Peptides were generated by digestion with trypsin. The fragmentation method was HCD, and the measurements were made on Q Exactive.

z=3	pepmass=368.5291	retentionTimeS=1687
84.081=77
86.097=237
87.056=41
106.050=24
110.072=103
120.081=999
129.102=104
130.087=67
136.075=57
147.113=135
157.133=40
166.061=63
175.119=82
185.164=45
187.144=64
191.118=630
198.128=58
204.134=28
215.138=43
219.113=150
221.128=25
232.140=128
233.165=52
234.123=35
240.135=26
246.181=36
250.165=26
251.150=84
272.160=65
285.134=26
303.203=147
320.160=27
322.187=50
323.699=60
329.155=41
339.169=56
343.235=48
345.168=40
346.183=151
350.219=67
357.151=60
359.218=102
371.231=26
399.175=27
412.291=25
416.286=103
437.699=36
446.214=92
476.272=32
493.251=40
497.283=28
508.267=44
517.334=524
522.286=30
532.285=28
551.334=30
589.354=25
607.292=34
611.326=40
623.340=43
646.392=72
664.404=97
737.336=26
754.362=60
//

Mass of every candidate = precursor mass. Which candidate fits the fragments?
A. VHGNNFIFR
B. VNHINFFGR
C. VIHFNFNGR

Answer: C

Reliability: 0.99
Matched peaks:
m/z 175.119: y1 +R
m/z 232.140: y2 +G
m/z 346.183: y3 +N
m/z 493.251: y4 +F
m/z 607.292: y5 +N
m/z 754.362: y6 +F
m/z 446.214: y7(2+) +H
m/z 350.219: b3 +VIH
m/z 497.283: b4 +F
m/z 611.326: b5 +N
m/z 329.155: y3-NH3
m/z 737.336: y6-NH3
m/z 437.699: y7-NH3(2+)
m/z 185.164: a2
m/z 399.175: int. HFN
m/z 86.097: Imm-L/I
m/z 87.056: Imm-N
m/z 110.072: Imm-H
m/z 120.081: Imm-F